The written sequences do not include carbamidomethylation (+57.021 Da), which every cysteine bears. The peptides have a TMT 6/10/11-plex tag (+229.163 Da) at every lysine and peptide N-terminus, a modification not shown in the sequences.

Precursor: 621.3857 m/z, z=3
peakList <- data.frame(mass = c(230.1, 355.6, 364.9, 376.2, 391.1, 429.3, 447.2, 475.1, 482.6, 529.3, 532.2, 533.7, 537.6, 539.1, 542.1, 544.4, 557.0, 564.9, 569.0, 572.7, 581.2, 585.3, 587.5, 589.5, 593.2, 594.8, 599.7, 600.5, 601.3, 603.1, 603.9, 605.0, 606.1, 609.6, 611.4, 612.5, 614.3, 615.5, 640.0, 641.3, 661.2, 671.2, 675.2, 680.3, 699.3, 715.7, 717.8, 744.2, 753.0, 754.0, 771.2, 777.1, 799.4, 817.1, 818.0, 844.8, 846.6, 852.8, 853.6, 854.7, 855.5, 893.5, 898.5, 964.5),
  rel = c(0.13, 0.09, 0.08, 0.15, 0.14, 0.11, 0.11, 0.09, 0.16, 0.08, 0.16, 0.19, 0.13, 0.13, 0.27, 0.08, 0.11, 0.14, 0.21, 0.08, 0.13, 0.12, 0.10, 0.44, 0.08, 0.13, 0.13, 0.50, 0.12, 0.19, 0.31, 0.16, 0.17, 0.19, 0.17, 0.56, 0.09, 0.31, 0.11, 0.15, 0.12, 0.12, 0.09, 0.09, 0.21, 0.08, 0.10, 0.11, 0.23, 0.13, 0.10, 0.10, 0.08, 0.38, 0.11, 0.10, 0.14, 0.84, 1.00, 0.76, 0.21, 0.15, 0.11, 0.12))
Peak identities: 376.2 (y1 +K), 893.5 (y3 +CK), 964.5 (y4 +A), 611.4 (y7++ +SAV), 661.2 (y8++ +V), 717.8 (y9++ +L), 753.0 (y10++ +A), 429.3 (b3 +GAA), 641.3 (b5 +LV), 364.9 (b6++ +S), 799.4 (b7 +A), 898.5 (b8 +V), 715.7 (y2-H2O), 615.5 (prec-H2O+++)
Call: GAALVSAVACKK 0.99
PTMs: only the fixed ones; Molecular formula: C74[13C]12H151N18[15N]3O21S; Theoretical neutral mass: 1861.1428 Da; Precursor mass error: -4.0 ppm; Bonds covered: 9 of 11; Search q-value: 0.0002; Residues the ladder does not order: G1-A2, C10-K11

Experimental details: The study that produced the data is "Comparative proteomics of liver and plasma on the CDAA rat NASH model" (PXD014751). Organism(s): Rattus norvegicus. Conditions of this sample: strain: Han Wistar (RjHan:WI); time: 12 weeks on diet; diet: CDAA and CSAA animals mixed in one TMT plex. enzyme=trypsin. The mass spectrometer used was Orbitrap Fusion Lumos, with CID as the fragmentation method. MS2 resolution: low (0.5 m/z tolerance).